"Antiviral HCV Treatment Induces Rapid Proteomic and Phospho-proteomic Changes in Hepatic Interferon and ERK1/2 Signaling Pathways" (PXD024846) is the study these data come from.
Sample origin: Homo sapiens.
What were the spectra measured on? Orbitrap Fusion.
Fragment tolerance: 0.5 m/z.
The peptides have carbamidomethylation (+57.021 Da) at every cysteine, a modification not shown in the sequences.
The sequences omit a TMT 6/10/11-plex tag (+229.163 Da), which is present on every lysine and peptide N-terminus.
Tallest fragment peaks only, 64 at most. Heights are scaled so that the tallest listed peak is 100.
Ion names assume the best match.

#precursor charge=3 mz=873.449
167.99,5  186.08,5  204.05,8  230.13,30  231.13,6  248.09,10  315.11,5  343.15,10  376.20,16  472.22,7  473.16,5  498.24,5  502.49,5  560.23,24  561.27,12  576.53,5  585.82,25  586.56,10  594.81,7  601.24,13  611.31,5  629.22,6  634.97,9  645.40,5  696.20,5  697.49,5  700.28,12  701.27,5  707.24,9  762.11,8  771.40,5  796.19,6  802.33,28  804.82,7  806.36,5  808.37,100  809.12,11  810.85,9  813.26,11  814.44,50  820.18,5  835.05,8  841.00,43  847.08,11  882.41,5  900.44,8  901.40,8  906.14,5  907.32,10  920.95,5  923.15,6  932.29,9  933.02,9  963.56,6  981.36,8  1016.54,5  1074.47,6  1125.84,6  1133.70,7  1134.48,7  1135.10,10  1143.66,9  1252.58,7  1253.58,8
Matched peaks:
376.20  y1
560.23  y3
634.97  y7^2
1074.47  y15^2
343.15  b1
472.22  b2
601.24  b3
700.28  b4
813.26  b5
900.44  b6
629.22  y4-H3PO4
585.82  y7-H3PO4^2
802.33  y10-H2O^2
810.85  y11-H3PO4^2
882.41  b6-H2O
1252.58  b10-H3PO4
981.36  b14-H3PO4^2
841.00  prec-H3PO4^3
561.27  y3 isotope
701.27  b4 isotope
Proposed peptide: IEEVLSPEGS[Phospho]PSKS[Phospho]PSK - tentative, 55%; or IEEVLS[Phospho]PEGSPSKS[Phospho]PSK - speculative, 20%; or IEEVLSPEGS[Phospho]PS[Phospho]KSPSK - speculative, 15%
Positional isomers that this scan does not fully resolve.
Protein's organism: Homo sapiens
Measured neutral mass: 2617.325 Da